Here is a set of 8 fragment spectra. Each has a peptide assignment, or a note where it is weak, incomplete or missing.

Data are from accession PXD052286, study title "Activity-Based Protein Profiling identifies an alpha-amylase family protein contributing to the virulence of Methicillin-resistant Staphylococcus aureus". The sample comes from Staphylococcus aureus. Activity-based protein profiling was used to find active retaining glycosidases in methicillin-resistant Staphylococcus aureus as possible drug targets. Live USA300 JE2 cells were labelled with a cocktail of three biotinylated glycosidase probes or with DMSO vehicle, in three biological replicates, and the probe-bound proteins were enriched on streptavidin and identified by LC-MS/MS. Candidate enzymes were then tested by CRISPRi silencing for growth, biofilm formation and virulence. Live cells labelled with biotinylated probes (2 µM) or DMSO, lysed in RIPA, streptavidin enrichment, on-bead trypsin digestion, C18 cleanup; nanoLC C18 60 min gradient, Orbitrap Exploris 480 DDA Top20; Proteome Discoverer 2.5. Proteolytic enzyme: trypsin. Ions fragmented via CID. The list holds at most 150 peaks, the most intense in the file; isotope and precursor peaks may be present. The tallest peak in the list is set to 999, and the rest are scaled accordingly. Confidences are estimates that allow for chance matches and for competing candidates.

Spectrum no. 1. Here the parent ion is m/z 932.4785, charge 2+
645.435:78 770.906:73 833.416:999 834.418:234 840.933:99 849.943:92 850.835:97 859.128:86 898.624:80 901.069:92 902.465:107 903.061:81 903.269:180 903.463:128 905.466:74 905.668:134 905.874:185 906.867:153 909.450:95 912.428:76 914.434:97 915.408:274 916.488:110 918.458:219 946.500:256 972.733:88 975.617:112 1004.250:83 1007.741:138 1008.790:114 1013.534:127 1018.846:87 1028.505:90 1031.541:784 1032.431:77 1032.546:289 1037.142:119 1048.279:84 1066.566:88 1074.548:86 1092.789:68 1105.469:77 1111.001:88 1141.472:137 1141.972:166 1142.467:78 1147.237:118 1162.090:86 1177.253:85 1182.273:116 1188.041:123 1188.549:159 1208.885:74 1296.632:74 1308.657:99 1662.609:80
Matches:
  ILDDVSFQIPQGQVSAF	90%
Peak identities:
* 833.416 = y8
* 834.418 = y8 13C
* 918.458 = b8
* 946.500 = y9
* 1013.534 = b9-H2O
* 1031.541 = b9
* 1032.546 = b9 13C
* 1074.548 = y10
* 1308.657 = y12

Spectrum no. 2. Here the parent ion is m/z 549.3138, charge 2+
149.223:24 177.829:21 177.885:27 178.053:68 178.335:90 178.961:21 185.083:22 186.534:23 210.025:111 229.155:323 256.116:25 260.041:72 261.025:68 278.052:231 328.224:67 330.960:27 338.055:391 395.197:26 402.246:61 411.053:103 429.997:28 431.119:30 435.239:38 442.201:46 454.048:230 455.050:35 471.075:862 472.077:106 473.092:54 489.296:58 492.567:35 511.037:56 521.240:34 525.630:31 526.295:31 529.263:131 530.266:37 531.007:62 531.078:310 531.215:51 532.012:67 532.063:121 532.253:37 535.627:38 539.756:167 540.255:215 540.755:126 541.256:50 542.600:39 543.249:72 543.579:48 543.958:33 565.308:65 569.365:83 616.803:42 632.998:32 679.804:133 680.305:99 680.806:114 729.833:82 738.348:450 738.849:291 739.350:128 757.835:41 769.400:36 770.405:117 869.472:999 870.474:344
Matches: unassigned

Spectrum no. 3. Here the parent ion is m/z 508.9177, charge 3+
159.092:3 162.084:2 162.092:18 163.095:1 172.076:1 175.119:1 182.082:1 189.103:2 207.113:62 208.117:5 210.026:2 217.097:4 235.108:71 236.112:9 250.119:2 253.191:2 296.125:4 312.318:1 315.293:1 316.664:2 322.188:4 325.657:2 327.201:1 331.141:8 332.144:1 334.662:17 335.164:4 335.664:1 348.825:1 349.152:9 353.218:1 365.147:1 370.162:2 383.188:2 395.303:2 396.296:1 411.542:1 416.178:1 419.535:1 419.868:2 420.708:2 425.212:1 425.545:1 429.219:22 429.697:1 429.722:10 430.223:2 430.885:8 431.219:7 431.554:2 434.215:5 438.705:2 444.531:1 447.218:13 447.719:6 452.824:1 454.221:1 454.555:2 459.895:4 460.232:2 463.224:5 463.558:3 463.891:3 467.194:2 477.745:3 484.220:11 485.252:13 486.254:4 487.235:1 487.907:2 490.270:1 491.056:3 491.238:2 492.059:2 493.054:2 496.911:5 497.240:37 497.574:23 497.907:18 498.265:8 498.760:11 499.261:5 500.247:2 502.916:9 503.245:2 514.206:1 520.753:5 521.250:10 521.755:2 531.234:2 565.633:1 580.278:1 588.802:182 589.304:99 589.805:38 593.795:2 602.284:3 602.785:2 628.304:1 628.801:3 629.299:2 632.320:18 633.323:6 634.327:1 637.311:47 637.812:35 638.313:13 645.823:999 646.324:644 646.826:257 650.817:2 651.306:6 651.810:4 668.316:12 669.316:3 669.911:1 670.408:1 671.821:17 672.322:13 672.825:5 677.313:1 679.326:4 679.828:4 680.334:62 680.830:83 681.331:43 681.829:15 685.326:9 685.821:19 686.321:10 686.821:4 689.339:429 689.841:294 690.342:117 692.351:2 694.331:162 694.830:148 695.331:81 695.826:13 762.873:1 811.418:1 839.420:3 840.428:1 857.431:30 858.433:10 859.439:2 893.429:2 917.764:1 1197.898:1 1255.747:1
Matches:
  FSNYRPQFYFR	99%
Peak identities:
* 175.119 = y1
* 207.113 = a2
* 208.117 = a2 13C
* 217.097 = b2-H2O
* 235.108 = b2
* 236.112 = b2 13C
* 316.664 = y4^2
* 322.188 = y2
* 325.657 = b5-H2O^2
* 331.141 = b3-H2O
* 332.144 = b3-H2O 13C
* 334.662 = b5^2
* 335.164 = b5^2 13C
* 335.664 = b5^2 13C2
* 349.152 = b3
* 365.147 = SNY internal
* 383.188 = b6^2
* 420.708 = y6-NH3^2
* 429.219 = y6^2
* 429.722 = y6^2 13C
* 430.223 = y6^2 13C2
* 430.885 = y9^3
* 431.219 = y9^3 13C
* 431.554 = y9^3 13C2
* 434.215 = NYR internal
* 438.705 = b7-NH3^2
* 447.218 = b7^2
* 447.719 = b7^2 13C
* 459.895 = y10^3
* 460.232 = y10^3 13C
* 485.252 = y3
* 486.254 = y3 13C
* 498.760 = y7-NH3^2
* 499.261 = y7-NH3^2 13C
* 502.916 = precursor-H2O^3
* 520.753 = b8^2
* 521.250 = SNYR internal
* 588.802 = y8^2
* 589.304 = y8^2 13C
* 589.805 = y8^2 13C2
* 602.284 = b9^2
* 602.785 = b9^2 13C
* 632.320 = y4
* 633.323 = y4 13C
* 634.327 = y4 13C2
* 637.311 = y9-NH3^2
* 637.812 = y9-NH3^2 13C
* 638.313 = y9-NH3^2 13C2
* 645.823 = y9^2
* 646.324 = y9^2 13C
* 646.826 = y9^2 13C2
* 668.316 = b5
* 669.316 = b5 13C
* 680.334 = y10-H2O^2
* 680.830 = y10-NH3^2
* 681.331 = y10-NH3^2 13C
* 681.829 = y10-NH3^2 13C2
* 689.339 = y10^2
* 689.841 = y10^2 13C
* 690.342 = y10^2 13C2
* 762.873 = precursor^2
* 857.431 = y6
* 858.433 = y6 13C
* 859.439 = y6 13C2
* 893.429 = b7

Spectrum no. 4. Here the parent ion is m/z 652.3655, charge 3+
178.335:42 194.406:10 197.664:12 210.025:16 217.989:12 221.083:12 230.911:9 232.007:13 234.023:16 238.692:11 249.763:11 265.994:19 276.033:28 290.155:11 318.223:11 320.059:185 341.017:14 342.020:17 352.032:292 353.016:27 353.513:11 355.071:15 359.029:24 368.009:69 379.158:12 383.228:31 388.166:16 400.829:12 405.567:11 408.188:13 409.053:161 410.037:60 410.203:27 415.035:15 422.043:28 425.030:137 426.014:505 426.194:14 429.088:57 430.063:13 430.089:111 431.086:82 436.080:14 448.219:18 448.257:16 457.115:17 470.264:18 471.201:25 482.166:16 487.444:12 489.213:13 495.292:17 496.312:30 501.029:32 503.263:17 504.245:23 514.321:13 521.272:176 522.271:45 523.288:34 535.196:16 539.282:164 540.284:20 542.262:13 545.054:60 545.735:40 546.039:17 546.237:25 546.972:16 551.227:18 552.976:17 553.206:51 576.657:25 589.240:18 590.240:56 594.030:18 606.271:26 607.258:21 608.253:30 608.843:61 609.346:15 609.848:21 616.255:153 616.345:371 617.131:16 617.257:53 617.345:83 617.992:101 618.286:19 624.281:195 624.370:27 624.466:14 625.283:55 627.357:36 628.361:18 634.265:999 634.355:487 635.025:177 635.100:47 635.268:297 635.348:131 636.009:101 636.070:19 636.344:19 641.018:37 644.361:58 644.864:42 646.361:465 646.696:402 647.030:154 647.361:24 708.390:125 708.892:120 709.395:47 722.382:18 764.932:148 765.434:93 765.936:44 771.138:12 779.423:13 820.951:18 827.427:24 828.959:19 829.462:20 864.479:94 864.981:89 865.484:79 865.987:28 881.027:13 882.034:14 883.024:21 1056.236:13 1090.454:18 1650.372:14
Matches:
  QVAQIQAGLQYKPQVQR	45%
  QVAQLQAGLQYKPQVQR	45%
These differ only by I and L, which have the same mass.
Peak identities, taking the likeliest candidate:
* 410.203 = b4-NH3
* 523.288 = b5-NH3
* 552.976 = y14^3
* 576.657 = y15^3
* 608.843 = y10^2
* 609.346 = y10^2 13C
* 609.848 = y10^2 13C2
* 627.357 = y5
* 628.361 = y5 13C
* 644.361 = y11^2
* 644.864 = y11^2 13C
* 646.361 = precursor-H2O^3
* 646.696 = precursor-H2O^3 13C
* 647.030 = precursor-H2O^3 13C2
* 647.361 = precursor-H2O^3 13C3
* 708.390 = y12^2
* 708.892 = y12^2 13C
* 709.395 = y12^2 13C2
* 722.382 = b7-NH3
* 764.932 = y13^2
* 765.434 = y13^2 13C
* 765.936 = y13^2 13C2
* 828.959 = y14^2
* 829.462 = y14^2 13C
* 864.479 = y15^2
* 864.981 = y15^2 13C
* 865.484 = y15^2 13C2
* 865.987 = y15^2 13C3

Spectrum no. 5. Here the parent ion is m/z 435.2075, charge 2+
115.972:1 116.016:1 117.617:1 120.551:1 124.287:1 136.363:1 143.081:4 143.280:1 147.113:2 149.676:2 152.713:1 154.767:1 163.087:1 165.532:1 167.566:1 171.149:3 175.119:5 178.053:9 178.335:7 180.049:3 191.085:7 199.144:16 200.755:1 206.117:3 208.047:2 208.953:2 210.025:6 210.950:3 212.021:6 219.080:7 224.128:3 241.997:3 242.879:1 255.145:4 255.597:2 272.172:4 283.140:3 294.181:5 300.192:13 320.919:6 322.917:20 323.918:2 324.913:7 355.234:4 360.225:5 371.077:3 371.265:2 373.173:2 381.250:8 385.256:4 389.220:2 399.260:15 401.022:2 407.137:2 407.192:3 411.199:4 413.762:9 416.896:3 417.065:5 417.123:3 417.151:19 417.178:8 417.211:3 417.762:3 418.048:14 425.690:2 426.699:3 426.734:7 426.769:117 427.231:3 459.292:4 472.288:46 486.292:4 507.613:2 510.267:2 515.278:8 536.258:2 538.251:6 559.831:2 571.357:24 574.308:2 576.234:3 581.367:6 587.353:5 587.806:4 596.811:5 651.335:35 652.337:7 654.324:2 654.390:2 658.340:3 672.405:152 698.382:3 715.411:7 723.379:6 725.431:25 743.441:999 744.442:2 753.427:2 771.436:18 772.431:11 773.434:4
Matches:
  SMIEDFK	60%
  other	40%
Peak identities:
* 147.113 = y1
* 191.085 = a2
* 219.080 = b2
* 294.181 = y2
* 426.699 = precursor-NH3^2
* 538.251 = y4
* 576.234 = b5
* 651.335 = y5
* 652.337 = y5 13C

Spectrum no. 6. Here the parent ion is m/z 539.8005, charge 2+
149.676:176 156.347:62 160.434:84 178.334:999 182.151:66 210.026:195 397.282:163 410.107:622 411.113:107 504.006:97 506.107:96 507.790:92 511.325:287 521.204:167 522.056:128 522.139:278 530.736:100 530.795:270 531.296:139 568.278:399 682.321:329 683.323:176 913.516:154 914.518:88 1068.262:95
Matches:
  LAVINPFGTF	80%
  other	20%
Peak identities:
* 397.282 = b4
* 511.325 = b5
* 530.795 = precursor-H2O^2
* 531.296 = precursor-H2O^2 13C
* 568.278 = y5
* 682.321 = y6
* 683.323 = y6 13C
* 913.516 = b9
* 914.518 = b9 13C

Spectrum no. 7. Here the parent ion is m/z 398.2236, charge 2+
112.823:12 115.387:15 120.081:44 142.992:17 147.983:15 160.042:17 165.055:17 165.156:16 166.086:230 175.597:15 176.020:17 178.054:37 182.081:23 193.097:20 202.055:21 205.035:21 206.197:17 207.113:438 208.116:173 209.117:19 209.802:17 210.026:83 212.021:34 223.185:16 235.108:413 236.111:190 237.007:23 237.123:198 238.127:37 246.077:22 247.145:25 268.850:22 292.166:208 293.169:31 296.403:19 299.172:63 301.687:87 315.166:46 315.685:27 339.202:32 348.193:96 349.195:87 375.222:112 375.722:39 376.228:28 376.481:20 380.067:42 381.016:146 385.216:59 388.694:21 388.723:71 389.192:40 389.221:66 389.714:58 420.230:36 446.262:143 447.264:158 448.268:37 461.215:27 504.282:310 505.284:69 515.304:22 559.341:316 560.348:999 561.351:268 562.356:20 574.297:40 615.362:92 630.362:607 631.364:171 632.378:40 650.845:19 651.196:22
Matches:
  YKGPIAF	95%
Peak identities:
* 120.081 = imm(F)
* 166.086 = y1
* 237.123 = y2
* 238.127 = y2 13C
* 292.166 = b2
* 293.169 = b2 13C
* 315.685 = b6^2
* 339.202 = GPIA internal
* 389.714 = precursor-NH3^2
* 447.264 = y4
* 448.268 = y4 13C
* 504.282 = y5
* 505.284 = y5 13C
* 630.362 = b6
* 631.364 = b6 13C
* 632.378 = y6

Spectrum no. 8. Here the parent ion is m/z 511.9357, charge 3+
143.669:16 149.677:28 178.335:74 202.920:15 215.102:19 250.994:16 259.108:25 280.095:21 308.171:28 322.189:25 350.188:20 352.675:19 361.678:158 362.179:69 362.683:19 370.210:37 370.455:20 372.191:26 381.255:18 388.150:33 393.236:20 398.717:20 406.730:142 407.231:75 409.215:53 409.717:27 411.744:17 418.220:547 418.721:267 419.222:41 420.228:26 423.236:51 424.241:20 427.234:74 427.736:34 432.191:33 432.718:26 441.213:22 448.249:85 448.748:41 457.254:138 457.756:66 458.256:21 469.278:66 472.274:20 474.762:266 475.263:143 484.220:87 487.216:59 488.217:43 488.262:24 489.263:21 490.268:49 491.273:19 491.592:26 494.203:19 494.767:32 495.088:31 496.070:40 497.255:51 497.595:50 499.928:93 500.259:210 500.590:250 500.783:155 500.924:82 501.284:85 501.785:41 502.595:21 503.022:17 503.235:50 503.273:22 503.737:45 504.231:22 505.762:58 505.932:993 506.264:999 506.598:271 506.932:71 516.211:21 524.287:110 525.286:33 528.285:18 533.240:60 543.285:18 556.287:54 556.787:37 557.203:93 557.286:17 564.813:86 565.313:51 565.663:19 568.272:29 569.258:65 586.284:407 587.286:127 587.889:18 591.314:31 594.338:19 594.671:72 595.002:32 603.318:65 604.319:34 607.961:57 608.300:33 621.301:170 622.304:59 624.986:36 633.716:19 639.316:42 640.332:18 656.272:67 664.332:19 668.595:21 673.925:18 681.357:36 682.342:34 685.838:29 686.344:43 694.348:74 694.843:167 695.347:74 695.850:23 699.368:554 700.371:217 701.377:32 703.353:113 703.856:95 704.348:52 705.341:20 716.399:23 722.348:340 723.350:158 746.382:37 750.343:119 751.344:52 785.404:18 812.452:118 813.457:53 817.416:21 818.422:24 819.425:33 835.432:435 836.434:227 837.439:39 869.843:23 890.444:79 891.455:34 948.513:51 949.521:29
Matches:
  KQDDVLLT[-18.0106]DTTFR	40%
  KQDDVLLTD[-18.0106]TTFR	35%
  KQDDVLLTDT[-18.0106]TFR	10%
These differ only in where the modification sits.
Peak identities, taking the likeliest candidate:
* 215.102 = DV internal
* 322.189 = y2
* 350.188 = b6^2
* 352.675 = y6-H2O^2
* 361.678 = y6^2
* 362.179 = y6^2 13C
* 362.683 = y6^2 13C2
* 372.191 = b3
* 406.730 = b7^2
* 407.231 = b7^2 13C
* 409.215 = y7-H2O^2
* 409.717 = y7-H2O^2 13C
* 418.220 = y7^2
* 418.721 = y7^2 13C
* 419.222 = y7^2 13C2
* 423.236 = y3
* 424.241 = y3 13C
* 448.249 = b8^2
* 448.748 = b8^2 13C
* 474.762 = y8^2
* 475.263 = y8^2 13C
* 487.216 = b4
* 505.762 = b9^2
* 505.932 = precursor-H2O^3
* 506.264 = precursor-H2O^3 13C
* 506.598 = precursor-H2O^3 13C2
* 506.932 = precursor-H2O^3 13C3
* 524.287 = y4
* 525.286 = y4 13C
* 556.287 = b10^2
* 556.787 = b10^2 13C
* 557.286 = b10^2 13C2
* 568.272 = b5-H2O
* 569.258 = b5-NH3
* 586.284 = b5
* 587.286 = b5 13C
* 621.301 = y5-H2O
* 622.304 = y5-H2O 13C
* 639.316 = y5
* 681.357 = b6-H2O
* 682.342 = b6-NH3
* 694.348 = y12-H2O^2
* 694.843 = y12-NH3^2
* 695.347 = y12-NH3^2 13C
* 695.850 = y12-NH3^2 13C2
* 699.368 = b6
* 700.371 = b6 13C
* 701.377 = b6 13C2
* 703.353 = y12^2
* 703.856 = y12^2 13C
* 722.348 = y6
* 723.350 = y6 13C
* 812.452 = b7
* 813.457 = b7 13C
* 817.416 = y7-H2O
* 835.432 = y7
* 836.434 = y7 13C
* 837.439 = y7 13C2
* 948.513 = y8
* 949.521 = y8 13C